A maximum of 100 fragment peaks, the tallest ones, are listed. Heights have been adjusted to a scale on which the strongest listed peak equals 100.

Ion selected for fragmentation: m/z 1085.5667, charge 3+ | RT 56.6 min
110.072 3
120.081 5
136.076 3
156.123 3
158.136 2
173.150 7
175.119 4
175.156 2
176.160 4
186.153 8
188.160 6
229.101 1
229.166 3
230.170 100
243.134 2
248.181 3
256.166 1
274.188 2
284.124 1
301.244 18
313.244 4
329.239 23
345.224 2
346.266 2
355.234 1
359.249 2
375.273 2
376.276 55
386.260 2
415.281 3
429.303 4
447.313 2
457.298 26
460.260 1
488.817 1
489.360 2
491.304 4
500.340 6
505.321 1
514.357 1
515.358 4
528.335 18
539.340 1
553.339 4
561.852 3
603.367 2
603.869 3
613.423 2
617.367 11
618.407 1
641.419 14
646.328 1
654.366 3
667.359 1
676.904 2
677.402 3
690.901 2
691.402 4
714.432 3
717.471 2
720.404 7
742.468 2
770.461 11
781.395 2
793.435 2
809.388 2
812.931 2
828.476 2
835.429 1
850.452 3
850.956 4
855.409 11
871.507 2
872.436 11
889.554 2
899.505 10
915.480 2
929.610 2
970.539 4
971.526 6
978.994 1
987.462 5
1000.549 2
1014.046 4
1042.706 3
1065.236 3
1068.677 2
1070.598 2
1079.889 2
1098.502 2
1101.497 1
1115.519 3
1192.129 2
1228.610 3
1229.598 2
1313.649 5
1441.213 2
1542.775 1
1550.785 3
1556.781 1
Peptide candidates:
1) (+229.16)-VQALEEANNDLENK(+229.16)IQDW(+31.99)YDK(+229.16) (prob. 90%)
Calculated monoisotopic mass: 3253.6711 Da | Precursor mass error: +2.2 ppm | Explained intensity: 69% | Cleavages seen: 17 of 20 | Protein match: Keratin, type I cytoskeletal 9 (KRT9, P35527) | Observed mass: 3253.678 Da
Marked peaks: 230.17 is cleaved tag, 376.28 is y(1), 457.30 is b(2), 329.24 is b(1), 301.24 is a(1), 528.34 is b(3), 641.42 is b(4), 770.46 is b(5), 855.41 is y(4)-NH3, 872.44 is y(4), 899.51 is b(6), 500.34 is a(3), 971.53 is y(11) 2+, 1313.65 is b(10), 987.46 is y(5), 491.30 is y(2), 850.96 is y(9) 2+ iso1, 429.30 is a(2), 970.54 is b(7), 1014.05 is b(14) 2+, 654.37 is y(3), 850.45 is y(9) 2+, 1228.61 is y(7), 1115.52 is y(6), 714.43 is int. LENK(+229.16), 136.08 is immonium Y, 1098.50 is y(6)-NH3, 613.42 is a(4), 359.25 is y(1)-NH3, 1079.89 is precursor-NH3 3+, 1192.13 is b(17) 2+, 793.44 is y(8) 2+, 243.13 is int. LE, 742.47 is a(5), 871.51 is a(6)

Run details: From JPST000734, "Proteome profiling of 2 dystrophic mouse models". The sample analysed here came from Mus musculus. Experimental condition: strain: C57BL/6 background; material: tibialis anterior muscle; health: mixed: healthy and Duchenne muscular dystrophy models; multiplexed genotypes: wild type, mdx, mdx52 (3 mice each); fraction: IEF fraction 23. Cleaved with trypsin. The instrument in this experiment was Q Exactive; ions were fragmented by HCD.